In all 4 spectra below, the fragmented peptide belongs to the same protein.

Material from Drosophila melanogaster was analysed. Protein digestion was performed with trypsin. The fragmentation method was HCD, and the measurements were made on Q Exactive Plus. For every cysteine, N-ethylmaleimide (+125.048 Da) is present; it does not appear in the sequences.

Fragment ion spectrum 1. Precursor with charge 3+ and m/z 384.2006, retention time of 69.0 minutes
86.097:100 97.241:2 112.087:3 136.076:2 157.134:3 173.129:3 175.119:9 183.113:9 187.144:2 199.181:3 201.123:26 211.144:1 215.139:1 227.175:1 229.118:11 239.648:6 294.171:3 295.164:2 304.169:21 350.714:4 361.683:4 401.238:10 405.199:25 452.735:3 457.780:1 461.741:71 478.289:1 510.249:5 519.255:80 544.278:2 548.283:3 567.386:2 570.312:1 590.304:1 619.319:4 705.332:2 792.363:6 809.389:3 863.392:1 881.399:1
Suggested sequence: LDISDEFRR (99%)
Assigned peaks: 175.119 (y1); 478.289 (y3); 239.648 (y3++); 304.169 (y4++); 361.683 (y5++); 809.389 (y6); 405.199 (y6++); 461.741 (y7++); 519.255 (y8++); 229.118 (b2); 590.304 (y4-NH3); 295.164 (y4-H2O++); 705.332 (y5-NH3); 792.363 (y6-NH3); 452.735 (y7-H2O++); 510.249 (y8-H2O++); 201.123 (a2); 86.097 (imm(L/I)); 112.087 (imm(R-NH3))

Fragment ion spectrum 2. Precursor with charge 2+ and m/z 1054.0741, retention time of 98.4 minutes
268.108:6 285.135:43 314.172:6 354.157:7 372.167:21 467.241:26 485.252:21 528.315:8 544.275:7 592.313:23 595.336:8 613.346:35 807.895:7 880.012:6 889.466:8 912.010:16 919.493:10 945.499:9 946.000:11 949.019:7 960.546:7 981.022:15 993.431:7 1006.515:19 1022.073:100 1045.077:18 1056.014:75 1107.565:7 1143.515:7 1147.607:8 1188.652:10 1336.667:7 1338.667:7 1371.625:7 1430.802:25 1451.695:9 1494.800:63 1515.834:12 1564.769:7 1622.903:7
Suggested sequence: FHSLKPHLLDIVDNM(+15.99)LAK (99%)
Assigned peaks: 592.313 (y5); 919.493 (y8); 1147.607 (y10); 1494.800 (y13); 1622.903 (y14); 912.010 (y16++); 285.135 (b2); 372.167 (b3); 485.252 (b4); 613.346 (b5); 960.546 (b8); 1188.652 (b10); 1515.834 (b13); 945.499 (b16++); 981.022 (b17++); 1430.802 (y13-CH4SO); 880.012 (y16-CH4SO++); 354.157 (b3-H2O); 467.241 (b4-H2O); 595.336 (b5-H2O); 528.315 (b9-H2O++); 1022.073 (precursor-CH4SO++); 1045.077 (precursor-H2O++); 946.000 (b16++ M+1)

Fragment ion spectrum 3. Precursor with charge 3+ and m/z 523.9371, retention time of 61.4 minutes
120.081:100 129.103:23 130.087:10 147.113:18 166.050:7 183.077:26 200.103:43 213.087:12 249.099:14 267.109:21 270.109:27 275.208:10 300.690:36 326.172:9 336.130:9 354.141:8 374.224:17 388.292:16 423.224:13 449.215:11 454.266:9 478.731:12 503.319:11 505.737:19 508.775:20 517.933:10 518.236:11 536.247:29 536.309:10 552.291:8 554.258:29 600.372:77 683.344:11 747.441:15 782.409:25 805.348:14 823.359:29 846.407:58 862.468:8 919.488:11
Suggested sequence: EHSISPGDFPDIKK (99%)
Assigned peaks: 147.113 (y1); 275.208 (y2); 388.292 (y3); 503.319 (y4); 600.372 (y5); 300.690 (y5++); 747.441 (y6); 374.224 (y6++); 862.468 (y7); 919.488 (y8); 508.775 (y9++); 552.291 (y10++); 267.109 (b2); 354.141 (b3); 554.258 (b5); 823.359 (b8); 129.103 (y1-H2O); 130.087 (y1-NH3); 423.224 (y7-NH3++); 249.099 (b2-H2O); 336.130 (b3-H2O); 449.215 (b4-H2O); 536.247 (b5-H2O); 805.348 (b8-H2O); 517.933 (precursor-H2O+++); 213.087 (PD internal); 270.109 (PGD internal); 326.172 (PDI internal); 454.266 (PDIK internal); 120.081 (imm(F))

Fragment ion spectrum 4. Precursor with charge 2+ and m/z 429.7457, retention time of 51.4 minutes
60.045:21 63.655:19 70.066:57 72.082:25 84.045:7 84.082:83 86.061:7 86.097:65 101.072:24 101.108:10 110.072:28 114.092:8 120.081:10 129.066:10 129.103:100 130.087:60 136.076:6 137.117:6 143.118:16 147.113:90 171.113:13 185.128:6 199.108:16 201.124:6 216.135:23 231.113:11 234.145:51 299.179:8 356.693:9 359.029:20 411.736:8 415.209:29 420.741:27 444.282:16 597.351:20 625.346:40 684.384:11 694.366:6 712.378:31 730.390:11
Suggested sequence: (-17.03)-QFRPLSK (85%)
Assigned peaks: 147.113 (y1); 234.145 (y2); 444.282 (y4); 415.209 (b3); 625.346 (b5); 712.378 (b6); 356.693 (b6++); 129.103 (y1-H2O); 130.087 (y1-NH3); 216.135 (y2-H2O); 694.366 (b6-H2O); 84.045 (a1); 231.113 (a2); 597.351 (a5); 684.384 (a6); 420.741 (precursor-H2O++); 201.124 (LS internal); 60.045 (imm(S)); 70.066 (imm(P)); 84.082 (imm(K-NH3)); 86.097 (imm(L/I)); 101.072 (imm(Q)); 101.108 (imm(K)); 120.081 (imm(F))

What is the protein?
AT21416p (Past1, Q8T8W3).

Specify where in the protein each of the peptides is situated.
QFRPLSK (124-130), LDISDEFRR (197-205), EHSISPGDFPDIKK (348-361), FHSLKPHLLDIVDNMLAK (374-391).

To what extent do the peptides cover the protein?
48 of 540 residues (9%).